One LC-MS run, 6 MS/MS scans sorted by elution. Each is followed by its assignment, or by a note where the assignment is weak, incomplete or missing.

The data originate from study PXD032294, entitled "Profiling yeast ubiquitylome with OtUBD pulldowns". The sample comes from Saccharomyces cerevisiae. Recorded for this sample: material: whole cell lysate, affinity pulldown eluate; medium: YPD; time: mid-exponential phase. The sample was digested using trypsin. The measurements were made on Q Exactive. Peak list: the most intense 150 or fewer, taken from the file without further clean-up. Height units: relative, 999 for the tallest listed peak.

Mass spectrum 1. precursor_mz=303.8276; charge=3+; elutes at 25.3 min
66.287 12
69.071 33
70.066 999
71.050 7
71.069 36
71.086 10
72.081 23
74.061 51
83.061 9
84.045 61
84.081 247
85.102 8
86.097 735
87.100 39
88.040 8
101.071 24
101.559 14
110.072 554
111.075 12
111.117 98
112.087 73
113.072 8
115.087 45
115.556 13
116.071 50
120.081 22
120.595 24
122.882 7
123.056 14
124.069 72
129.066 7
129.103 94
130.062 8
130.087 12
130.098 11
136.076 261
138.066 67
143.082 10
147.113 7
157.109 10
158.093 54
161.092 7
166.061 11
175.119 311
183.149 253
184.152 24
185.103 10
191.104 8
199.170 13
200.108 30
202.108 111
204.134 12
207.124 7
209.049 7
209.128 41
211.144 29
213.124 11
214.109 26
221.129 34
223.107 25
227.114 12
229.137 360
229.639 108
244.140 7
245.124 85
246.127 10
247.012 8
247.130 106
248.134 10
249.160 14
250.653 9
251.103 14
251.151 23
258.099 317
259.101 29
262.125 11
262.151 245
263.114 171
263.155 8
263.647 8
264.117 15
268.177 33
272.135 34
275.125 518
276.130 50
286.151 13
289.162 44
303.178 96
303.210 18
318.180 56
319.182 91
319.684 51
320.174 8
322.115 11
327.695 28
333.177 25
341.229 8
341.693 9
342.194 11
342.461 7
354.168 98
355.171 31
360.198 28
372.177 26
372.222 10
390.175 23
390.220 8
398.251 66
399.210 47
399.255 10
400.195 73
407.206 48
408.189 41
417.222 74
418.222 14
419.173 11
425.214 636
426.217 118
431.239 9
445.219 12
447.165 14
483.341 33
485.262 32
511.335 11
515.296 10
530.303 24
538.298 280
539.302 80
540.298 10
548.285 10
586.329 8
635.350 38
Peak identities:
mz,ion
175.119,y1 +R
262.151,y2 +S
425.214,y3 +Y
538.298,y4 +L
635.350,y5 +P
318.180,y5^2
275.125,b2 +HH
138.066,b2^2
372.177,b3 +P
485.262,b4 +L
157.109,y1-H2O
158.093,y1-NH3
244.140,y2-H2O
245.124,y2-NH3
407.206,y3-H2O
408.189,y3-NH3
354.168,b3-H2O
247.130,a2
183.149,int. PL-CO
211.144,int. PL
223.107,int. YS-CO
251.103,int. YS
70.066,immonium P
86.097,immonium L/I
110.072,immonium H
112.087,immonium R-NH3
136.076,immonium Y
71.069,immonium P 13C
87.100,immonium L/I 13C
111.075,immonium H 13C
184.152,int. PL-CO 13C
246.127,y2-NH3 13C
248.134,a2 13C
263.155,y2 13C
276.130,b2 13C
355.171,b3-H2O 13C
426.217,y3 13C
539.302,y4 13C
Top candidate: HHPLYSR
P(correct): 0.99
Probable second peptide in the scan: RIAGIHSR [z=3] - b3 341.229, b4 398.251, y3 399.210, b5 511.335

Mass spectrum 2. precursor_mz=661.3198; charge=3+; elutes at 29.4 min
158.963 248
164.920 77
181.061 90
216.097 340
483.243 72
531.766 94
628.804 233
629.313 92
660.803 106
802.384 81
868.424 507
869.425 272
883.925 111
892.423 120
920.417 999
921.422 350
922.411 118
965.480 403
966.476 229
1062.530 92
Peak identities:
mz,ion
868.424,y8
965.480,y9 +P
483.243,y9^2
1062.530,y10 +P
531.766,y10^2
883.925,y16^2
216.097,b2 +SQ
920.417,b8
892.423,a8
869.425,y8 13C
921.422,b8 13C
966.476,y9 13C
Top candidate: SQYSRPSNPPPSSAHQNK
P(correct): 0.60

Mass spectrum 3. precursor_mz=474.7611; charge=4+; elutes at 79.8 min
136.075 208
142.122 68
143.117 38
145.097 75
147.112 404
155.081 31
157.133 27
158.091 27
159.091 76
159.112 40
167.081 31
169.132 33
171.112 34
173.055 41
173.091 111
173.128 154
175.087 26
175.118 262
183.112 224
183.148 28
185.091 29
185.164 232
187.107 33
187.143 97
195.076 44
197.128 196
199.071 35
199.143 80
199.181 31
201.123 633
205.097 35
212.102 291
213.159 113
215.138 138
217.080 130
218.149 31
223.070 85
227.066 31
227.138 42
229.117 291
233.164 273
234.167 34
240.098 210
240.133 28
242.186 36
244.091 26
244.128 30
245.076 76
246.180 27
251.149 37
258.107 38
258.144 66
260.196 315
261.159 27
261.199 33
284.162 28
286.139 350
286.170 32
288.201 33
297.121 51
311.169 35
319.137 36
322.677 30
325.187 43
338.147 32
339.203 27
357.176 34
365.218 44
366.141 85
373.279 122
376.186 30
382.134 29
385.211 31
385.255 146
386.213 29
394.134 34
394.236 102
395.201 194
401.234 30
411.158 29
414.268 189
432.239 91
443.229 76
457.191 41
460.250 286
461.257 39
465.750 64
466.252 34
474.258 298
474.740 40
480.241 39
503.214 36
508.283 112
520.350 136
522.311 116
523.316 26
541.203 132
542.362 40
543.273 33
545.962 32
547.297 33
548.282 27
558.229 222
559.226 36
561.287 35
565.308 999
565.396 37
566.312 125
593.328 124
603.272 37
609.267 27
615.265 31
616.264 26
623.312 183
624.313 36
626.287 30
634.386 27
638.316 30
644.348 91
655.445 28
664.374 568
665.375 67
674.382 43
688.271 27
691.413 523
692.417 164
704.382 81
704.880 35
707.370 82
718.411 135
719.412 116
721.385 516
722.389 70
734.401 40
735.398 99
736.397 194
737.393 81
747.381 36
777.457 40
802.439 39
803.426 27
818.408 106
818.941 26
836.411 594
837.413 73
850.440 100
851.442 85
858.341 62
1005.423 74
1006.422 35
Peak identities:
mz,ion
147.112,y1 +K
260.196,y2 +L
159.112,y3^2 +G
414.268,y4 +P
542.362,y5 +K
655.445,y6 +I
704.382,y12^2
545.962,y14^3 +DL
261.159,b2 +FI
376.186,b3 +D
242.186,y2-H2O
233.164,a2
234.167,a2 13C
261.199,y2 13C
704.880,y12^2 13C
Top candidate: FIDLENKDHEIKPGLK
P(correct): 0.90

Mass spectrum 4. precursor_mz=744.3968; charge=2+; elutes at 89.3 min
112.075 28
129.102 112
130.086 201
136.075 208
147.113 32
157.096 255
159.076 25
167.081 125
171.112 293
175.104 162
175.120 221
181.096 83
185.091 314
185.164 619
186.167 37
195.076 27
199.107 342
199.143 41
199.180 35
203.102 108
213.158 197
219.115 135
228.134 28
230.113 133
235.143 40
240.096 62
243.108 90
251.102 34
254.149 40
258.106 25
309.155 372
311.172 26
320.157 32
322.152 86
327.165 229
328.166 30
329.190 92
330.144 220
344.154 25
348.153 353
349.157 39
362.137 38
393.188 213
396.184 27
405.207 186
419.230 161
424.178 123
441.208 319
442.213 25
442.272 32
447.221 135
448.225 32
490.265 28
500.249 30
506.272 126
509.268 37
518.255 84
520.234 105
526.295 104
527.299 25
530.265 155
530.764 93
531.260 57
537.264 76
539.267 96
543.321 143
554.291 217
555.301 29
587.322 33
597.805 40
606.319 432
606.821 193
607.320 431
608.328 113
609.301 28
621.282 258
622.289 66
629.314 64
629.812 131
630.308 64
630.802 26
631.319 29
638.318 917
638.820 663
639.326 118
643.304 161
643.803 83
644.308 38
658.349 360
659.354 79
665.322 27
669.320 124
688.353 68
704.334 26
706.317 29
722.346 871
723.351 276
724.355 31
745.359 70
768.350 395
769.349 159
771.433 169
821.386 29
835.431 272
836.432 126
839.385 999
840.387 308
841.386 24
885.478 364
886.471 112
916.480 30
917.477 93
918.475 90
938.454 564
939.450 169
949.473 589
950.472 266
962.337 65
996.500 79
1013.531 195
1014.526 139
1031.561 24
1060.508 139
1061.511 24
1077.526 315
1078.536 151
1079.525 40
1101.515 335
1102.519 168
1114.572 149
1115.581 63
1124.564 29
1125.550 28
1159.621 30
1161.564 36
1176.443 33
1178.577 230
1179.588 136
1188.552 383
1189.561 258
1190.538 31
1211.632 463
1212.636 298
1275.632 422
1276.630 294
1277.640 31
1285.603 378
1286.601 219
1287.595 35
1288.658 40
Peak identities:
mz,ion
175.120,y1 +R
322.152,y2 +M(+15.99)
393.188,y3 +A
506.272,y4 +L
722.346,y6 +DT
835.431,y7 +I
949.473,y8 +N
1077.526,y9 +Q
539.267,y9^2
1178.577,y10 +T
1275.632,y11 +P
638.318,y11^2
213.158,b2 +IV
329.190,y3-CH4SO
442.272,y4-CH4SO
543.321,y5-CH4SO
658.349,y6-CH4SO
704.334,y6-H2O
771.433,y7-CH4SO
885.478,y8-CH4SO
1013.531,y9-CH4SO
1060.508,y9-NH3
530.265,y9-H2O^2
1114.572,y10-CH4SO
1161.564,y10-NH3
1211.632,y11-CH4SO
606.319,y11-CH4SO^2
629.314,y11-H2O^2
629.812,y11-NH3^2
185.164,a2
309.155,int. PTQ-H2O
327.165,int. PTQ
344.154,int. TQN
441.208,int. PTQN
554.291,int. PTQNI
669.320,int. PTQNID
186.167,a2 13C
328.166,int. PTQ 13C
442.213,int. PTQN 13C
530.764,y9-H2O^2 13C
606.821,y11-CH4SO^2 13C
638.820,y11^2 13C
639.326,y11^2 13C2
659.354,y6-CH4SO 13C
723.351,y6 13C
724.355,y6 13C2
836.432,y7 13C
950.472,y8 13C
1014.526,y9-CH4SO 13C
1061.511,y9-NH3 13C
1078.536,y9 13C
1115.581,y10-CH4SO 13C
1179.588,y10 13C
1212.636,y11-CH4SO 13C
1276.630,y11 13C
1277.640,y11 13C2
Top candidate: IVPTQNIDTLAM(+15.99)R
P(correct): 0.99

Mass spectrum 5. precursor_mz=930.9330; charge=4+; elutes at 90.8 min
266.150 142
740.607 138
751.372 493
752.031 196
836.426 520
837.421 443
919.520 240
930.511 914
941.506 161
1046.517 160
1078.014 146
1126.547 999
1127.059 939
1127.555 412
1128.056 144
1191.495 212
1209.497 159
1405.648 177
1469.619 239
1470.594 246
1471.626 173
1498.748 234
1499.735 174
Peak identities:
mz,ion
836.426,y7
1498.748,y13
1078.014,y20^2
1126.547,y21^2 +P
751.372,y21^3
1209.497,b12
1469.619,b14 +LM(+15.99)
1191.495,b12-H2O
266.150,int. PAP
Top candidate: EDHPAPATESSSLM(+15.99)PPANTTATPLNSNHPSYNSIR
P(correct): 0.60

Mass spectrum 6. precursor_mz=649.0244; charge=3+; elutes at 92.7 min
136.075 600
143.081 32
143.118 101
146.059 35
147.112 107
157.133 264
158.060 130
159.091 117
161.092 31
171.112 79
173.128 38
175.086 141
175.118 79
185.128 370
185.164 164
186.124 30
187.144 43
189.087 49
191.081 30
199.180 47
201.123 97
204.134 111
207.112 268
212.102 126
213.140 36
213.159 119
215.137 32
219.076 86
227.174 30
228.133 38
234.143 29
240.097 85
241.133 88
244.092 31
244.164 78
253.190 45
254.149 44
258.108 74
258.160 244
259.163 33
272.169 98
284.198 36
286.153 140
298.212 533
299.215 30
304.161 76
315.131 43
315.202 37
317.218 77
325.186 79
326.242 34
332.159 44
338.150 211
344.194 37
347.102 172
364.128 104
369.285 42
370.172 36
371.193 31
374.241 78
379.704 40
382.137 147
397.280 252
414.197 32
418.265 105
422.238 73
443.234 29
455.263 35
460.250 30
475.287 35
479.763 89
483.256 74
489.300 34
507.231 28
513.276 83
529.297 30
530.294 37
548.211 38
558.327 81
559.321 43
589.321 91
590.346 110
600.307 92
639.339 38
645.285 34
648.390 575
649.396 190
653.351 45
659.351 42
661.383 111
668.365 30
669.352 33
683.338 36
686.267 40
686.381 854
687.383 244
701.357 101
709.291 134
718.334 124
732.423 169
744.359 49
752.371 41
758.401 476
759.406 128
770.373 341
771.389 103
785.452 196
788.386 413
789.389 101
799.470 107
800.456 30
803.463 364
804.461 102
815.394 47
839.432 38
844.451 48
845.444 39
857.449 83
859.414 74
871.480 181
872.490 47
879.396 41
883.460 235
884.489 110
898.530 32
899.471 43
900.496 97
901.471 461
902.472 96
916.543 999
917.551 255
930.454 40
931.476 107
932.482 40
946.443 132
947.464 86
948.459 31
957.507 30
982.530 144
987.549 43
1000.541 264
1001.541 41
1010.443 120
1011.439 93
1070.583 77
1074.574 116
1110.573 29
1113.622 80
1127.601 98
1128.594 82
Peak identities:
mz,ion
147.112,y1 +K
204.134,y2 +G
317.218,y3 +I
374.241,y4 +G
475.287,y5 +T
589.321,y6 +N
686.381,y7 +P
799.470,y8 +L
987.549,y10 +ST
1074.574,y11 +S
189.087,b2 +ST
530.294,b6
758.401,b8 +EV
379.704,b8^2
871.480,b9 +I
479.763,b10^2 +S
186.124,y2-H2O
668.365,y7-H2O
669.352,y7-NH3
414.197,b5-NH3
207.112,b5-H2O^2
371.193,b8-NH3^2
161.092,a2
687.383,y7 13C
759.406,b8 13C
872.490,b9 13C
Top candidate: STGGKVEVISSTLPNTGIGK
P(correct): 0.99